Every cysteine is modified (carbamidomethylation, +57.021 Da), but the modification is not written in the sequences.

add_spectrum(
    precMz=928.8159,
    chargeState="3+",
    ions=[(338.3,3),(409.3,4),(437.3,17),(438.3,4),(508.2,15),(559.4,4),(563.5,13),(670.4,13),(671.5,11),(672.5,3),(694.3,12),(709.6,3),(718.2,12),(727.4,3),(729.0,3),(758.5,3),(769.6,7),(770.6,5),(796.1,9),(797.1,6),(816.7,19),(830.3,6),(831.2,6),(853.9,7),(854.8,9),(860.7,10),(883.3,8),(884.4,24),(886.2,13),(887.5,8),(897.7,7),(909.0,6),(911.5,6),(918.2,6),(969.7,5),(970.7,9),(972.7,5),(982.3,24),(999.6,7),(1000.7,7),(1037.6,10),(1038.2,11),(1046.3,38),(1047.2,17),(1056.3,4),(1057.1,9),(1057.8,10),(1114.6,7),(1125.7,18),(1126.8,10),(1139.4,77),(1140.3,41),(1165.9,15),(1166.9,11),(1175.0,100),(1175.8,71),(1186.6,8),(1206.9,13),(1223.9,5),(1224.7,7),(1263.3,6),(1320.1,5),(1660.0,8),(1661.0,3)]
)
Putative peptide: [-17.0265]-QLLVAWQDQEGVHATPENLINALNK (confidence 99%)
Modified residues: cyclisation to pyroglutamate on the N-terminus | Chemical formula: C124H194N34O39 | Species: Homo sapiens | Stretches of unproven order: Q1-L3, D8-Q9, G11-V12, H13-T15, P16-N18, N21-K25
Peak annotations: b3 at 338.3; a4 at 409.3; b4 at 437.3; b4 13C at 438.3; b5 at 508.2; y5 at 559.4; y10(2+) at 563.5; b6 at 694.3; y13(2+) at 718.2; y14-18(2+) at 758.5; y15(2+) at 796.1; y22(3+) at 816.7; b15(2+) at 830.3; y16(2+) at 860.7; y18(2+) at 982.3; b18(2+) at 1000.7; y19(2+) at 1046.3; b19(2+) at 1057.1; y10 at 1125.7; y10 13C at 1126.8; y20(2+) at 1139.4; y21(2+) at 1175.0; b15 at 1660.0; b15 13C at 1661.0

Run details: The study covers Homo sapiens and Mus musculus. The sample: method: CID, ion trap MS/MS peak list (MaxQuant). The digestion used trypsin. Fragment tolerance: 0.5 m/z.